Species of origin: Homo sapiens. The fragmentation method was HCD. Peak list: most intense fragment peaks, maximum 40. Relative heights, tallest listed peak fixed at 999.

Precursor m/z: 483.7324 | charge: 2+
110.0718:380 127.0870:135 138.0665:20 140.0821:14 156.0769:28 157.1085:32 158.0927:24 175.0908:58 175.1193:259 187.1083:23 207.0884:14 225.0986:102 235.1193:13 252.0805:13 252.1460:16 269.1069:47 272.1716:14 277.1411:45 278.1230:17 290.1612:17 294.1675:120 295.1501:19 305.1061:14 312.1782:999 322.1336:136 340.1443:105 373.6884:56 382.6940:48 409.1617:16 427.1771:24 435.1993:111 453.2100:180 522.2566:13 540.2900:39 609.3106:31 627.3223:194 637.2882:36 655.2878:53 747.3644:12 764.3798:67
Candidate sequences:
* AMHSLDHR	secure, 99%
Error: +0.1 ppm; Explained intensity: 85%; Source protein: Activated CDC42 kinase 1 (TNK2, Q07912); Position in protein: 180-187; Taxon: Homo sapiens; Order taken from the database: A1-M2, L5-D6
Explained peaks:
110.0718 380 H immonium
127.0870 135 ?
138.0665 20 ?
140.0821 14 ?
156.0769 28 ?
157.1085 32 y1-H2O
158.0927 24 y1-NH3
175.0908 58 a2
175.1193 259 y1
187.1083 23 ?
207.0884 14 int HS-H2O
225.0986 102 int HS
235.1193 13 ?
252.0805 13 ?
252.1460 16 ?
269.1069 47 int MH
272.1716 14 ?
277.1411 45 ?
278.1230 17 ?
290.1612 17 ?
294.1675 120 y2-H2O
295.1501 19 y2-NH3
305.1061 14 ?
312.1782 999 y2
322.1336 136 b3-H2O
340.1443 105 b3
373.6884 56 y6-H2O^2
382.6940 48 y6^2
409.1617 16 b4-H2O
427.1771 24 b4
435.1993 111 ?
453.2100 180 int HSLD
522.2566 13 ?
540.2900 39 y4
609.3106 31 y5-H2O
627.3223 194 y5
637.2882 36 ?
655.2878 53 b6
747.3644 12 ?
764.3798 67 y6